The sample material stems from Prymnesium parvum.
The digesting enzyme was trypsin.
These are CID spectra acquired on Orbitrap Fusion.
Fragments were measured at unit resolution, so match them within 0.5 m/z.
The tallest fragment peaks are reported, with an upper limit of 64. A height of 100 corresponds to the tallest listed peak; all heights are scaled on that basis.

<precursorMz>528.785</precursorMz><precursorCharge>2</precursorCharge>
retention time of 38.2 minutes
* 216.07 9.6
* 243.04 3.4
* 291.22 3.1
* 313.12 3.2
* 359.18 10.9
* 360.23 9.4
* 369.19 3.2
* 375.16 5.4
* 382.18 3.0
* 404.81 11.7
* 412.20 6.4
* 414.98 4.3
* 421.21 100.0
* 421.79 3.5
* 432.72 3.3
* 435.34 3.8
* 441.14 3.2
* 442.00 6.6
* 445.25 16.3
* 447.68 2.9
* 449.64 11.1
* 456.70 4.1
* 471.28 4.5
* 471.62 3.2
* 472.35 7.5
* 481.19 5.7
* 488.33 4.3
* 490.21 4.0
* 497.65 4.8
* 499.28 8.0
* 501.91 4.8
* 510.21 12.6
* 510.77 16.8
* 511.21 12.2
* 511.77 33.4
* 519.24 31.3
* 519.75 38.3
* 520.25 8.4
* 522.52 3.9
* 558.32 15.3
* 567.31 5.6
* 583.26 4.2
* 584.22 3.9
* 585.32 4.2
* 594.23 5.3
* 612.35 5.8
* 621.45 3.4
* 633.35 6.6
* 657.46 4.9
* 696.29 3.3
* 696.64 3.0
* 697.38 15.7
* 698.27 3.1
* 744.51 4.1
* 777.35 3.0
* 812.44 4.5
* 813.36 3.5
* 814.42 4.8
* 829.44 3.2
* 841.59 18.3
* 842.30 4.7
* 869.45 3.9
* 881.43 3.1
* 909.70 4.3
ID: SGAPSVLPSGGK
Confidence in the match: very high
Intensity explained: 42% | Cleavages seen: 5 of 11 | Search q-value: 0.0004 | Organism: Prymnesium parvum | Order taken from the database: S1-A3, P8-K12
Assigned peaks:
- b_3, 216.07
- b_4, 313.12
- b_5-H2O, 382.18
- y_9^2+, 421.21
- y_5, 445.25
- a_6, 471.28
- b_6-H2O, 481.19
- b_6, 499.28
- prec-H2O^2+, 519.75
- y_6, 558.32
- b_7-H2O, 594.23
- b_7, 612.35
- y_7, 657.46
- y_8, 744.51
- y_9, 841.59